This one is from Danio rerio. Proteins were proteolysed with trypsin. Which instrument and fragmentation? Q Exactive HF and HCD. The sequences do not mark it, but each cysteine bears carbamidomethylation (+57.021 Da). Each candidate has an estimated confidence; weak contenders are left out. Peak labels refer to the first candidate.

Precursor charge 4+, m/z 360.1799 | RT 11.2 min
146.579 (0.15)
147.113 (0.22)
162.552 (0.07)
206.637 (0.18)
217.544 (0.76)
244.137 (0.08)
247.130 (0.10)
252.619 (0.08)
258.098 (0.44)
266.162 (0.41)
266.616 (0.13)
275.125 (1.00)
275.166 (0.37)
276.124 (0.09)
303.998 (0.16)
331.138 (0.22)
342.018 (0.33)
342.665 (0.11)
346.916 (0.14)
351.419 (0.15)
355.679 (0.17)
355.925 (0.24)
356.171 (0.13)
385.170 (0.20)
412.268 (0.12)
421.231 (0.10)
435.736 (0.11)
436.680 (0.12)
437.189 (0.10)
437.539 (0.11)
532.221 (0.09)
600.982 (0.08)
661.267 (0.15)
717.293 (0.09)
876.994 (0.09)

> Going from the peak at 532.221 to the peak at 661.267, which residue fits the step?
That is a gap of 129.046, so it matches glutamate (E) (residue mass 129.043).

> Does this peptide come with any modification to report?
None.

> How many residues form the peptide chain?
It contains 11 residues.

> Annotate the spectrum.
147.113 is y1 +K | 412.268 is y3 +HK | 206.637 is y3^2 | 275.166 is y4^2 +H | 275.125 is b2 +HH | 532.221 is b4 +QE | 266.616 is b4^2 | 661.267 is b5 +E | 331.138 is b5^2 | 385.170 is b3-H2O | 436.680 is b7-NH3^2 | 247.130 is a2 | 355.679 is precursor-H2O^4 | 355.925 is precursor-NH3^4 | 266.162 is HK internal

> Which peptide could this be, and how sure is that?
- HHQEEIDHHKK - almost certain, 99%